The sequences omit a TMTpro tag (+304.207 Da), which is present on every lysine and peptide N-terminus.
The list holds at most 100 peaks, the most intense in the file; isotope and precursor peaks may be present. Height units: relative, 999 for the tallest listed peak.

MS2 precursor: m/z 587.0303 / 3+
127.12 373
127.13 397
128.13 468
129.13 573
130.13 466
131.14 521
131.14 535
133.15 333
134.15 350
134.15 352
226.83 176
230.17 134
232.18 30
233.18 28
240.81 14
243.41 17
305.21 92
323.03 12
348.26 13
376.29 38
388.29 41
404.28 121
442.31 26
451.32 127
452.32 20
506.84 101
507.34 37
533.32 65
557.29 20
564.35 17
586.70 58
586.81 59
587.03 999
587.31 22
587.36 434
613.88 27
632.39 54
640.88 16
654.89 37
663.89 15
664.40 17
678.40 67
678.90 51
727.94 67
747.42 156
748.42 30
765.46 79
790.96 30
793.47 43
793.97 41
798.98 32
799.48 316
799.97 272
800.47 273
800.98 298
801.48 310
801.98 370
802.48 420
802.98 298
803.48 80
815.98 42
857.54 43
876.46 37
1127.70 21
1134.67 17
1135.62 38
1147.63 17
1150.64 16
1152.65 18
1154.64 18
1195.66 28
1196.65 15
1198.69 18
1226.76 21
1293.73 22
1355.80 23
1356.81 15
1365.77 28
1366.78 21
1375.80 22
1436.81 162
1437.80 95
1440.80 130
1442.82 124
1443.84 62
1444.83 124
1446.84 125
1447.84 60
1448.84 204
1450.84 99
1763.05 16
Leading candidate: VEVDEKK [0.99]
Mods: only the fixed ones; Elemental formula: C60[13C]21H138N12[15N]6O23; Monoisotopic mass: 1758.0709 Da; Explained intensity: 58%; Cleavages seen: 6 of 6; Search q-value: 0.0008; Source protein: Cysteine--tRNA ligase (cysS, Q6MKR7); Taxon: Bdellovibrio bacteriovorus; Residues the ladder does not order: none
Marked peaks:
587.03: precursor^3+
129.13: tag reporter
131.14: tag reporter
131.14: tag reporter
128.13: tag reporter
130.13: tag reporter
587.36: precursor^3+ M+1
127.13: tag reporter
127.12: tag reporter
134.15: tag reporter
134.15: tag reporter
133.15: tag reporter
747.42: b4
451.32: y1
404.28: b1
506.84: y3^2+
305.21: whole tag
678.40: y6^2+
533.32: b2
632.39: b3
678.90: y6^2+ M+1
376.29: a1
507.34: y3^2+ M+1
654.89: b6^2+
876.46: b5
748.42: b4 M+1
613.88: y5^2+
442.31: y2^2+
1355.80: y6
1127.70: y4
1226.76: y5
452.32: y1 M+1
564.35: y4^2+
1356.81: y6 M+1

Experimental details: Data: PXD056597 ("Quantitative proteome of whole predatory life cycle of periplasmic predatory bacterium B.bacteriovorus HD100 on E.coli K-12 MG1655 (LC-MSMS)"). The sample was obtained from Bdellovibrio bacteriovorus HD100. Experimental condition: strain: HD100 and K-12 MG1655; material: cell pellet; genotype: wild type; medium: Ca/HEPES buffer. Digestion of the proteins employed trypsin. Spectra were acquired on Orbitrap Fusion Lumos.